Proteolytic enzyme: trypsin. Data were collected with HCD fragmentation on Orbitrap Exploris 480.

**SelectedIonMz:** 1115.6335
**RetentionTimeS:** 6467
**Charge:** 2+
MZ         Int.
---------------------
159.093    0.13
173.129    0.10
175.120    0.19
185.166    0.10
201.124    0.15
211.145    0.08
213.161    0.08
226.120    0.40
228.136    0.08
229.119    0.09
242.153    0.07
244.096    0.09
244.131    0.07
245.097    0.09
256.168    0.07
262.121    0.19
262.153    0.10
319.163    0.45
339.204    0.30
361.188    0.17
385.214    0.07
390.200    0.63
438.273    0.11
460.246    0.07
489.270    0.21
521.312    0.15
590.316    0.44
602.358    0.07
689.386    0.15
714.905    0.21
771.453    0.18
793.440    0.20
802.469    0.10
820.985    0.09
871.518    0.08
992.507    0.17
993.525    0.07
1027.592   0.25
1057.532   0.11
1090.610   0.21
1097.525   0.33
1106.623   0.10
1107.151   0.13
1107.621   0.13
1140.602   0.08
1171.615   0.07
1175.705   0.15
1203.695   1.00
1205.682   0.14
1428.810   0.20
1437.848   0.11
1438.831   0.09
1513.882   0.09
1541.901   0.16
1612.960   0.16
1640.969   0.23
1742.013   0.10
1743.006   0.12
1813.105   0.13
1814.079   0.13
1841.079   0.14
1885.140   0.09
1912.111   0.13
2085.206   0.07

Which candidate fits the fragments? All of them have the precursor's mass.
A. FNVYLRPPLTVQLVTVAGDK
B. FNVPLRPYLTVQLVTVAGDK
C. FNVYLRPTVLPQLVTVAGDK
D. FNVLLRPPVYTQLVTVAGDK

Best fit: C
Number of matched b and y ions: 20 for A, 18 for B, 24 for C and 18 for D.

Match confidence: 99%
Ion assignments: 173.129 -> int. TV-CO, 185.166 -> int. VL-CO, 201.124 -> int. TV, 211.145 -> int. LP, 213.161 -> int. VL, 226.120 -> int. PQ, 228.136 -> int. VAG, 242.153 -> int. QL, 244.096 -> int. AGD, 244.131 -> y2-H2O, 245.097 -> b2-NH3, 262.121 -> b2, 319.163 -> y3, 339.204 -> int. LPQ, 361.188 -> b3, 390.200 -> y4, 438.273 -> int. VLPQ, 489.270 -> y5, 590.316 -> y6, 602.358 -> b10^2+, 689.386 -> y7, 714.905 -> b12^2+, 771.453 -> b13^2+, 793.440 -> b6, 802.469 -> y8, 820.985 -> b14^2+, 871.518 -> b15^2+, 1027.592 -> y10, 1090.610 -> b9, 1106.623 -> p-H2O^2+, 1175.705 -> a10, 1203.695 -> b10, 1428.810 -> b12, 1437.848 -> y14, 1541.901 -> b13, 1612.960 -> a14, 1640.969 -> b14, 1742.013 -> b15, 1743.006 -> b15 isotope, 1841.079 -> b16, 1912.111 -> b17